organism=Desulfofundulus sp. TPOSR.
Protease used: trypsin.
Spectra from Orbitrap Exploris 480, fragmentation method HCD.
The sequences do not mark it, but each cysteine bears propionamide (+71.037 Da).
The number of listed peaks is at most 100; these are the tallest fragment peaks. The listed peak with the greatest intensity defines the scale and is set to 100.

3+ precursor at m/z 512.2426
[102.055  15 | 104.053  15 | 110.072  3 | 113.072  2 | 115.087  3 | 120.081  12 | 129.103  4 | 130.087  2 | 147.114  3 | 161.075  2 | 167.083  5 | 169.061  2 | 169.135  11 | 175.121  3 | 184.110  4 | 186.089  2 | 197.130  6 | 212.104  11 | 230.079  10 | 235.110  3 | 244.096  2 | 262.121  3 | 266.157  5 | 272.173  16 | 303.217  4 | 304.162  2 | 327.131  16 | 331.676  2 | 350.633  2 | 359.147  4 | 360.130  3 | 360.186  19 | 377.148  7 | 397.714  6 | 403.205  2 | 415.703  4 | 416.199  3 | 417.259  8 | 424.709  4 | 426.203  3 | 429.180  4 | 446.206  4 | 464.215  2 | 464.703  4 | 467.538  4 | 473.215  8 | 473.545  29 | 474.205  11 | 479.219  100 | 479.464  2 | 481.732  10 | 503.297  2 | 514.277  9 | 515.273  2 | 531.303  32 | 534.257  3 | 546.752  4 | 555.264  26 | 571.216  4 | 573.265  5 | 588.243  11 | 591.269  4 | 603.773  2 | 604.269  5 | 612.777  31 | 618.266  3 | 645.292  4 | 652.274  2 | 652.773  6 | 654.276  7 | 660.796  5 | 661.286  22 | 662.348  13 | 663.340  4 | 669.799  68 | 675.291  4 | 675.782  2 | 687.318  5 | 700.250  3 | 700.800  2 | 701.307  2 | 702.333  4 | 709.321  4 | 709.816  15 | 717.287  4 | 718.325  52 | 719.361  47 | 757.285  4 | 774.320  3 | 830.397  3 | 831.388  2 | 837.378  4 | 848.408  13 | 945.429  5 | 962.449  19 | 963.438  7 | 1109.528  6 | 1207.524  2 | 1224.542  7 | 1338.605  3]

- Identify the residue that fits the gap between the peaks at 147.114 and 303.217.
  The spacing of 156.103 matches arginine (R), whose residue mass is 156.101.

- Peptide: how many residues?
  A total of 13 residues.

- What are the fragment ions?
  147.114  y1 +K
303.217  y2 +R
417.259  y3 +N
531.303  y4 +N
266.157  y4 2+
662.348  y5 +M
331.676  y5 2+
719.361  y6 +G
360.186  y6 2+
848.408  y7 +E
424.709  y7 2+
962.449  y8 +N
481.732  y8 2+
1109.528  y9 +F
555.264  y9 2+
1224.542  y10 +D
612.777  y10 2+
1338.605  y11 +N
669.799  y11 2+
718.325  y12 2+ +P
479.219  y12 3+
197.130  b2 +VP
426.203  b4 +ND
573.265  b5 +F
687.318  b6 +N
129.103  y1-H2O
130.087  y1-NH3
514.277  y4-NH3
702.333  y6-NH3
830.397  y7-H2O
831.388  y7-NH3
415.703  y7-H2O 2+
416.199  y7-NH3 2+
945.429  y8-NH3
473.215  y8-NH3 2+
546.752  y9-NH3 2+
1207.524  y10-NH3
603.773  y10-H2O 2+
604.269  y10-NH3 2+
660.796  y11-H2O 2+
661.286  y11-NH3 2+
709.321  y12-H2O 2+
709.816  y12-NH3 2+
169.135  a2
184.110  int PN-CO
212.104  int PN
230.079  int ND
244.096  int NE
262.121  int FN
327.131  int PND
377.148  int NDF
474.205  int PNDF
588.243  int PNDFN
717.287  int PNDFNE
102.055  imm. E
104.053  imm. M
120.081  imm. F

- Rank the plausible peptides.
  VPNDFNEGMNNRK (0.99)